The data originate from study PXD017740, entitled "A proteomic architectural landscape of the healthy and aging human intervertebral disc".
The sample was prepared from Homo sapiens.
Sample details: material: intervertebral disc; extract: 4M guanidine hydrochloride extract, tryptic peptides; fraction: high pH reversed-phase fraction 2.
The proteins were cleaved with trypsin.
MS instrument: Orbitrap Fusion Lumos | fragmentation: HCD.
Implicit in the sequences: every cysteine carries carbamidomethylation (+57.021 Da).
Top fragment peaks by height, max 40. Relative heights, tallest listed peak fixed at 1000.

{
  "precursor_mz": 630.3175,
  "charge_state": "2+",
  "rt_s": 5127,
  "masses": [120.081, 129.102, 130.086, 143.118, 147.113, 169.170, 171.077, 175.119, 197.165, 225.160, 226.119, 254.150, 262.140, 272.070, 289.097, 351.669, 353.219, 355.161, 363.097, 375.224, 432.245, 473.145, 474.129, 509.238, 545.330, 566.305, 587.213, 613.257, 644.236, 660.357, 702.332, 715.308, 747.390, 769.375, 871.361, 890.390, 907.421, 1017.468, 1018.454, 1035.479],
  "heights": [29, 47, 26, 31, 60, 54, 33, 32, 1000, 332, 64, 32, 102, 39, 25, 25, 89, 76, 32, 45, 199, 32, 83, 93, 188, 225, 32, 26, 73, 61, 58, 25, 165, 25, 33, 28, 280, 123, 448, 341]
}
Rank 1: [Delta:H(2)C(2)]-VVQCSDLGLDK - moderate
Peak annotations: 147.113 -> y1 | 262.140 -> y2 | 375.224 -> y3 | 432.245 -> y4 | 545.330 -> y5 | 660.357 -> y6 | 747.390 -> y7 | 907.421 -> y8 | 1035.479 -> y9 | 225.160 -> b2 | 353.219 -> b3 | 715.308 -> b6 | 129.102 -> y1-H2O | 130.086 -> y1-NH3 | 890.390 -> y8-NH3 | 1017.468 -> y9-H2O | 1018.454 -> y9-NH3 | 509.238 -> y9-H2O++ | 197.165 -> a2 | 289.097 -> int. QC | 363.097 -> int. CSD